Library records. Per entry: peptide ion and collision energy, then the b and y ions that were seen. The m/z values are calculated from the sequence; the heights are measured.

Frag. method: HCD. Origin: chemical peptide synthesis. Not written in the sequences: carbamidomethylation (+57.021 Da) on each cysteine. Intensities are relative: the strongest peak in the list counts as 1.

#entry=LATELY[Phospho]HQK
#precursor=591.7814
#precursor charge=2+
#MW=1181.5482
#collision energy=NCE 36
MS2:
147.113	0.160 = y1
185.128	0.750 = b2
275.171	0.190 = y2
286.176	0.160 = b3
328.134	0.020 = y4++
384.676	0.180 = y5++
412.230	0.600 = y3
415.219	0.060 = b4
449.197	0.080 = y6++
499.721	0.330 = y7++
535.239	0.140 = y8++
655.260	0.790 = y4
768.344	1.000 = y5
897.387	0.210 = y6
908.391	0.020 = b7
998.434	0.550 = y7
1069.471	0.170 = y8

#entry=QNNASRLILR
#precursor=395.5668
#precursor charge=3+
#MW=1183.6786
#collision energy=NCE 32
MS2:
175.119	0.740 = y1
201.147	0.010 = y3++
243.109	0.020 = b2
288.203	0.740 = y2
335.740	0.230 = y5++
379.256	0.780 = y6++
401.287	0.500 = y3
414.774	0.760 = y7++
471.796	1.000 = y8++
505.791	0.040 = b9++
514.371	0.390 = y4
528.817	0.670 = y9++

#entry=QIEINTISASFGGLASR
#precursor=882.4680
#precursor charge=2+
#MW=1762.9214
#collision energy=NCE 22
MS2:
242.150	0.167 = b2
333.188	0.083 = y3
371.193	0.250 = b3
484.277	0.167 = b4
560.315	0.167 = y6
699.367	0.167 = b6
707.383	0.083 = y7
794.416	0.417 = y8
812.451	0.167 = b7
865.453	0.417 = y9
952.485	1.000 = y10
1065.569	0.250 = y11
1166.616	0.167 = y12
1280.659	0.333 = y13
1393.743	0.083 = y14
1522.786	0.167 = y15

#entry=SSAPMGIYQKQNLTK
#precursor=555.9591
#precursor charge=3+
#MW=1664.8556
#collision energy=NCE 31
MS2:
147.113	0.090 = y1
175.071	0.150 = b2
246.108	0.010 = b3
248.160	0.090 = y2
361.245	0.010 = y3
475.287	0.020 = y4
511.785	0.050 = y8++
568.327	0.020 = y9++
596.838	0.270 = y10++
603.346	0.060 = y5
662.358	0.320 = y11++
710.884	1.000 = y12++
731.441	0.080 = y6
746.403	0.340 = y13++
789.919	0.040 = y14++
859.500	0.060 = y7
1022.563	0.200 = y8
1192.668	0.090 = y10